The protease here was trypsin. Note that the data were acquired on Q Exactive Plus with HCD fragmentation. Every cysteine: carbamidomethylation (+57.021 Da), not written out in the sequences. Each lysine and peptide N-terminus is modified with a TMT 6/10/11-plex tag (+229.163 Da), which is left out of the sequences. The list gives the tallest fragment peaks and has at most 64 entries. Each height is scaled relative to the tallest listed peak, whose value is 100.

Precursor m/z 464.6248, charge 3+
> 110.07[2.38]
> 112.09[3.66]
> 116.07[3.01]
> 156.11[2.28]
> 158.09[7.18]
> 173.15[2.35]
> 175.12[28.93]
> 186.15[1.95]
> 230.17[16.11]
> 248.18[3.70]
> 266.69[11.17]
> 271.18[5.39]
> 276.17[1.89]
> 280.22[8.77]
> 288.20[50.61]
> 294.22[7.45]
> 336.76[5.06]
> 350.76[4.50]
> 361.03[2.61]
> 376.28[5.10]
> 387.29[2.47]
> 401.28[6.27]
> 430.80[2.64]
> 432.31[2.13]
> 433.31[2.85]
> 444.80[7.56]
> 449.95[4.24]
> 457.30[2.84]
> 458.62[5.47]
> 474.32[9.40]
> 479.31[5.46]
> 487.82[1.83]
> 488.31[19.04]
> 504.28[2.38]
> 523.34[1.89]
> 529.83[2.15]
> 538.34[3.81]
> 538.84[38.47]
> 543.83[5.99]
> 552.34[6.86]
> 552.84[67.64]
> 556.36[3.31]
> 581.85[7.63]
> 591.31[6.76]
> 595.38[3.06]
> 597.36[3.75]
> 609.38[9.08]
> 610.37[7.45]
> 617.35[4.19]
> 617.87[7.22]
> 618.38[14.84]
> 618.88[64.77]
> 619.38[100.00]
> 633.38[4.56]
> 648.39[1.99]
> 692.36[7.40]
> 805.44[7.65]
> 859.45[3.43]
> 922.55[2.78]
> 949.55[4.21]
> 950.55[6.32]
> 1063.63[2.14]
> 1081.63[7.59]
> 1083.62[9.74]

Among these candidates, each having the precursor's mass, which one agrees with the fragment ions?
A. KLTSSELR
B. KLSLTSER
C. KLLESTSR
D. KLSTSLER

Choice A, KLTSSELR. Series b and y, matched ions: 13 for A, 6 for B, 6 for C and 9 for D.

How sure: near certain
Assignments: immonium R-NH3 112.09, y1-NH3 158.09, y1 175.12, whole tag 230.17, y2-NH3 271.18, y2 288.20, b1++ 294.22, b2++ 350.76, b3++ 401.28, b4++ 444.80, prec-H2O+++ 458.62, b5-H2O++ 479.31, b5++ 488.31, y4 504.28, b6-H2O++ 543.83, b6++ 552.84, y5 591.31, b7++ 609.38, y6 692.36, y7 805.44